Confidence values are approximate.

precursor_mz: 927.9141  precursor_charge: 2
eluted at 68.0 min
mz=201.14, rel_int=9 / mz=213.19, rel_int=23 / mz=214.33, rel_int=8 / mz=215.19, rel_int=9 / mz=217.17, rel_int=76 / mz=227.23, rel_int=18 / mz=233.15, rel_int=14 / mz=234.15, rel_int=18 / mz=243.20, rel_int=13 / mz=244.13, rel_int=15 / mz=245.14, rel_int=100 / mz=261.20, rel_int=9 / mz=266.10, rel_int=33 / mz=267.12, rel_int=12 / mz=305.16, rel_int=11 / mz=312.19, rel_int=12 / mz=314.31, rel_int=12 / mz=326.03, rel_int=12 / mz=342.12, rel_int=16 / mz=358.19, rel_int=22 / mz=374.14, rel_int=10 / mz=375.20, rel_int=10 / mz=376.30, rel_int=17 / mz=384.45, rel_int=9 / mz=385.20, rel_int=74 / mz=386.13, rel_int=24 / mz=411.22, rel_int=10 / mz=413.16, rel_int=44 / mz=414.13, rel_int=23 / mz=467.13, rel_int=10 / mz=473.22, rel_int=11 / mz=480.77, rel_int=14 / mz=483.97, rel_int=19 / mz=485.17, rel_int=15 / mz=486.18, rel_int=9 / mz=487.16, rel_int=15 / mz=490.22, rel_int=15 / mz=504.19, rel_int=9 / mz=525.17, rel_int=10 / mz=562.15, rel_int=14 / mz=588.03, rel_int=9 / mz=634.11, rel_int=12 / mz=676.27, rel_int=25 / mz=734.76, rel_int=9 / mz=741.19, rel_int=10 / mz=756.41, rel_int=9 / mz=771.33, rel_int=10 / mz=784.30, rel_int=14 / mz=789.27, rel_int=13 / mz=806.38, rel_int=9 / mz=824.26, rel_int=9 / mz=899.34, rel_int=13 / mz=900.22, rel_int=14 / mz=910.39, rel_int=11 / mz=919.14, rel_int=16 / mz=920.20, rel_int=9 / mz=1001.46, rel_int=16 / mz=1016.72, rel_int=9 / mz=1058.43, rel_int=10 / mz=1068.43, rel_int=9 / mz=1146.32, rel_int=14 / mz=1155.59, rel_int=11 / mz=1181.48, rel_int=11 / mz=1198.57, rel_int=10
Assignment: [Gln->pyro-Glu]-QGPFAPEFVDMWYER
Estimated probability: 90%
Modified residues: cyclisation to pyroglutamate on the N-terminus
Chemical formula: C88H115N19O24S
Mass error: +2.9 ppm
Intensity explained: 19%
Bond coverage: 4 of 14
From protein: Nucleoside triphosphate/diphosphate phosphatase (ygaC, Q796Z1)
Organism: Bacillus subtilis
Measured neutral mass: 1853.814 Da
Order taken from the database: Q1-P3, A5-V9, M11-R15
Marked peaks: 385.20 = a_4, 413.16 = b_4, 266.10 = b_3, 919.14 = prec-H2O++, 784.30 = y_5, 899.34 = y_6, 467.13 = y_3 or b_5-NH3

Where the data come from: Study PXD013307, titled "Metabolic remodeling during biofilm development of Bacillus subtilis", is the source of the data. The origin of the sample is Bacillus subtilis subsp. subtilis NCIB 3610 = ATCC 6051 = DSM 10. Conditions of this sample: strain: NCIB 3610; material: pellicle biofilm cells; time: 28 h. The proteins underwent trypsin digestion. Frag. method: HCD. Fragment tolerance: 0.5 m/z.